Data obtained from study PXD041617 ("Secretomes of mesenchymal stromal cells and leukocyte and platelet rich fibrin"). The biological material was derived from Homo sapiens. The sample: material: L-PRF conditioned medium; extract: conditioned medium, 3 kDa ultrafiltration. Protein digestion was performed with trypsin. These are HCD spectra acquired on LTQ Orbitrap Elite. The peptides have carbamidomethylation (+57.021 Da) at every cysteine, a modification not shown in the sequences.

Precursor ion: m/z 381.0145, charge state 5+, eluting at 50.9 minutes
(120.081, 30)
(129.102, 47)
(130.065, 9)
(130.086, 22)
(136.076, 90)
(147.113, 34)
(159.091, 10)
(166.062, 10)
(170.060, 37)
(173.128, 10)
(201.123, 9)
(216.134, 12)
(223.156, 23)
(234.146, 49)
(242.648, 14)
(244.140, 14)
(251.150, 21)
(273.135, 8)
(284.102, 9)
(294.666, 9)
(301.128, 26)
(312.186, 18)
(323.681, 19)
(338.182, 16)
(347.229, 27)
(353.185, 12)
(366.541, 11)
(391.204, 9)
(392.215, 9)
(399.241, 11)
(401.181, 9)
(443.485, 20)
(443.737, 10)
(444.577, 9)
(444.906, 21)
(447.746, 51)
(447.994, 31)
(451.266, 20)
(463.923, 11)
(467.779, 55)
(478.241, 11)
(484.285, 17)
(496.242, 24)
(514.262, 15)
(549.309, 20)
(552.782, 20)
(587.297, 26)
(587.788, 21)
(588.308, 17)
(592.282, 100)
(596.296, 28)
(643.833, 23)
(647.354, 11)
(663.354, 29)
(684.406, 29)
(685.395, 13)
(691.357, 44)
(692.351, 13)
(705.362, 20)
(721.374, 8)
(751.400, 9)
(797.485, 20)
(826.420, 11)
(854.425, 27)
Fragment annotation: 147.113 y1+ +K, 234.146 y2+ +S, 347.229 y3+ +I, 484.285 y4+ +H, 242.648 y4++, 684.406 y6+ +SI, 797.485 y7+ +L, 399.241 y7++, 467.779 y8++ +H, 312.186 y8+++, 549.309 y9++ +Y, 366.541 y9+++, 201.123 b2+ +IS, 705.362 b6+, 353.185 b6++, 552.782 b9++ +VYH, 129.102 y1-H2O+, 130.086 y1-NH3+, 216.134 y2-H2O+, 647.354 y11-NH3++, 244.140 b4-NH3++, 643.833 b11-H2O++, 173.128 a2+, 223.156 int. HL-CO, 251.150 int. HL, 273.135 int. YH-CO, 301.128 int. YH, 338.182 int. HLS, 451.266 int. HLSI, 478.241 int. SRFS, 120.081 imm F, 136.076 imm Y
Peptide call: ISRFSNVYHLSIHISK
Confidence: 99%
Modified residues: none | Calculated monoisotopic mass: 1900.0319 Da | Protein match: PITH domain-containing protein 1 (PITHD1, Q9GZP4) | Taxon: Homo sapiens | Order not fixed by the main ion series: I1-S2, R3-N6, S11-I12